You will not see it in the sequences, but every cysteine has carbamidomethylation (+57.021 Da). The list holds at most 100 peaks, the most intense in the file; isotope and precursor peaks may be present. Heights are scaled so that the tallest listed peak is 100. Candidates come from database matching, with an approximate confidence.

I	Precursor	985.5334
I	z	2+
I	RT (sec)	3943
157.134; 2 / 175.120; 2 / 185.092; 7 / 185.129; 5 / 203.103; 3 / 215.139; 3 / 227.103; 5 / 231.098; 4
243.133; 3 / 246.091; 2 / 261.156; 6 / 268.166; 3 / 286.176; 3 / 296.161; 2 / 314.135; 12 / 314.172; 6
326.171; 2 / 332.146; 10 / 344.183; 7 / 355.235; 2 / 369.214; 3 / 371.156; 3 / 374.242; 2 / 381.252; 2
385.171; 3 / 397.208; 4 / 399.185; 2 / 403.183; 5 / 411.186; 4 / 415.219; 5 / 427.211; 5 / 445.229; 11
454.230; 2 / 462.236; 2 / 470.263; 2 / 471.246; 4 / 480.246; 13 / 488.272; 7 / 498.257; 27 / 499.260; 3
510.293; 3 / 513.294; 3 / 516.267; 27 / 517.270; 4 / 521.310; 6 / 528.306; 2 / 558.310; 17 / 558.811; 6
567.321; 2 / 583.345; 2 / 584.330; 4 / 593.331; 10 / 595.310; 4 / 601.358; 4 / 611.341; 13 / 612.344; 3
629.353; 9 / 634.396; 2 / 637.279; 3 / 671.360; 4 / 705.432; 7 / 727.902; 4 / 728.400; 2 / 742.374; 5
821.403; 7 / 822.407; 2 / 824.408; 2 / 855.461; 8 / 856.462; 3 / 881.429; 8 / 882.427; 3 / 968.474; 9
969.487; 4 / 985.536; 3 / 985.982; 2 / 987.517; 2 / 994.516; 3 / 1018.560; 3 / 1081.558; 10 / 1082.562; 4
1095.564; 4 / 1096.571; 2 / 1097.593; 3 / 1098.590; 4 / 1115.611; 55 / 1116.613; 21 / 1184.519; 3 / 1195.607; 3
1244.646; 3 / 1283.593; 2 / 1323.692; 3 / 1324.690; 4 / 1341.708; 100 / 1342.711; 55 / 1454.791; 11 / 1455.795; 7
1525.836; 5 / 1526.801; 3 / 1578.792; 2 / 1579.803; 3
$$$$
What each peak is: 1341.708 = y12, 1115.611 = y10, 1342.711 = y12 iso1, 498.257 = b5-H2O, 516.267 = b5, 1116.613 = y10 iso1, 558.310 = y10++, 611.341 = b6-H2O, 314.135 = b3-H2O, 1454.791 = y13, 445.229 = b4, 332.146 = b3, 629.353 = b6, 705.432 = y6, 185.092 = b2-H2O, 488.272 = a5, 344.183 = internal TEL, 1455.795 = y13 iso1, 261.156 = y2, 314.172 = internal ELA, 558.811 = y10++ iso1, 521.310 = y4, 415.219 = internal TELA, 185.129 = internal LA, 1525.836 = y14, 227.103 = internal PE, 595.310 = internal PPTDAL, 517.270 = b5 iso1, 1324.690 = y12-NH3, 231.098 = internal TE, 411.186 = internal PPTD, 1098.590 = y10-NH3, 727.902 = y13++, 601.358 = a6, 671.360 = y12++, 203.103 = b2, 985.536 = parent++, 385.171 = internal PTDA, 1244.646 = y11, 499.260 = b5-H2O iso1, 1323.692 = y12-H2O, 215.139 = internal EL-CO, 612.344 = b6-H2O iso1, 1018.560 = y9, 243.133 = internal EL, 637.279 = internal PEPPTD, 1097.593 = y10-H2O, 374.242 = y3, 728.400 = y13++ iso1, 634.396 = y5, 326.171 = internal TEL-H2O, 296.161 = internal PPT, 157.134 = internal LA-CO
Peptide candidates:
#1 TTELALPEPPTDALFINK, probability 99%
Modifications: none
Calculated monoisotopic mass: 1969.0408 Da
Error: +5.8 ppm
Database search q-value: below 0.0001
Protein: Beta-lactamase (ampC, A0A6L9JIA4)
Location: 322-339
Order taken from the database: P10-D12, N17-K18

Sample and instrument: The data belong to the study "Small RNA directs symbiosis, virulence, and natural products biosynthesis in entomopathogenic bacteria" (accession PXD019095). The biological material was derived from Photorhabdus laumondii. The proteins were cleaved with trypsin. The measurements were made on Q Exactive.